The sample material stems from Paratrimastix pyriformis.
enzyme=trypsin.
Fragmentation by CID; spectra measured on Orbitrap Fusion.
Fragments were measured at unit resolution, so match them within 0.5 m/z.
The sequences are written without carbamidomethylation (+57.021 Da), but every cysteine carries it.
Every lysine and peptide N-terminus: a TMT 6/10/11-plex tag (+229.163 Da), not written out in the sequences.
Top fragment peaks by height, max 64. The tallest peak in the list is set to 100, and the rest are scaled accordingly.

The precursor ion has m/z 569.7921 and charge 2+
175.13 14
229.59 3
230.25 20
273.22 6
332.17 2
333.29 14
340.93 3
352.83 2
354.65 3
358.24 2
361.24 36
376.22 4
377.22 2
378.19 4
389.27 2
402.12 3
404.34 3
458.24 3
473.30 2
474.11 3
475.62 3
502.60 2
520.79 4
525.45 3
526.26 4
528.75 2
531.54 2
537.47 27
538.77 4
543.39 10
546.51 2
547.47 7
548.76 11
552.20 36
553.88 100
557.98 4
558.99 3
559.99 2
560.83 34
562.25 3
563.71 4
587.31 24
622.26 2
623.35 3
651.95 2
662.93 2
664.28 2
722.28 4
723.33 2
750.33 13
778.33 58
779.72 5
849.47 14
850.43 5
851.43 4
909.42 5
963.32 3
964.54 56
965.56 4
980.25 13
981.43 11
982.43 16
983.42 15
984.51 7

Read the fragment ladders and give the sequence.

A neutral mass of 1137.570 Da follows from the precursor at m/z 569.7921 with charge 2+.

y series | from C-terminus | start H2O + H+ (19.018):
y1 175.13: +156.11 = R
y3 389.27: +214.14 = maybe D + V, or L/I + T; order not shown
y4 552.20: +162.93 = Y
y6 778.33: +226.13 = maybe E + P, or L/I + L/I; order not shown
Beyond the last y ion, up to the whole peptide (MH+): 360.25 = M with the terminal +229.16

b series | from N-terminus | start H+ (1.007):
b1 361.24: +360.23 = M with the terminal +229.16
b2 458.24: +97.00 = P
b3 587.31: +129.07 = E
b4 750.33: +163.02 = Y
b5 849.47: +99.14 = V
b6 964.54: +115.07 = D
Taking water and the last b ion from MH+ leaves 156.03 = R

Record: peptide MPEYVDR, matched; mass 1137.569 Da, calculated.

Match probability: 0.99
Annotation:
778.33 y6
964.54 b6
361.24 b1
552.20 y4
560.83 prec-H2O^2+
587.31 b3
333.29 a1
175.13 y1
849.47 b5
750.33 b4
273.22 y2-NH3
850.43 b5 isotope
965.56 b6 isotope
458.24 b2
664.28 y5-NH3
389.27 y3